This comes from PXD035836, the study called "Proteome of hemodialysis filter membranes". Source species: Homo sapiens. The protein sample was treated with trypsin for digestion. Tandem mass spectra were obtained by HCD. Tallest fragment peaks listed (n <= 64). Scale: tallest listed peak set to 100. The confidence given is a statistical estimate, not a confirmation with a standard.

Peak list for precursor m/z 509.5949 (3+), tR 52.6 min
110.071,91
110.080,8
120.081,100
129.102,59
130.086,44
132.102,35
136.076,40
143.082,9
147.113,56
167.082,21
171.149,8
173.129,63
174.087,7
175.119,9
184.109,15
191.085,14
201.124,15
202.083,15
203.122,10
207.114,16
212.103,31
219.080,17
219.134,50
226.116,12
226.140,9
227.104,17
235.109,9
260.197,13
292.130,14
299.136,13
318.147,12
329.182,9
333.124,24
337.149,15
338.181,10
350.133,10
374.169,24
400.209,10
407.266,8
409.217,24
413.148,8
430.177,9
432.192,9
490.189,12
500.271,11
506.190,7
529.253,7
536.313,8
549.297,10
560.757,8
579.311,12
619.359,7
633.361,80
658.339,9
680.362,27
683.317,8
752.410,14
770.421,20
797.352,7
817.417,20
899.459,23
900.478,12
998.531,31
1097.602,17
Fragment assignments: y1 +K (147.11), y2 +L (260.20), y3 +F (407.27), y4 +E (536.31), y5 +P (633.36), y6 +H (770.42), y7 +E (899.46), y8 +V (998.53), y9 +V (1097.60), y11++ +SM (658.34), b2 +PN (212.10), b3 +S (299.14), b4 +M (430.18), b10++ (560.76), y1-H2O (129.10), y1-NH3 (130.09), y6-H2O (752.41), b4-NH3 (413.15), a2 (184.11), internal NS-CO (174.09), internal SM-CO (191.09), internal NS (202.08), internal SM (219.08), internal PE (227.10), internal SMV (318.15), internal NSM (333.12), internal PEF (374.17), internal NSMV (432.19), imm H (110.07), imm F (120.08)
Hits:
  PNSMVVEHPEFLK | 0.99
Modifications: none
Mass error: +1.9 ppm
Explained intensity: 59%
Bond coverage: 11 of 12
Taxon: Homo sapiens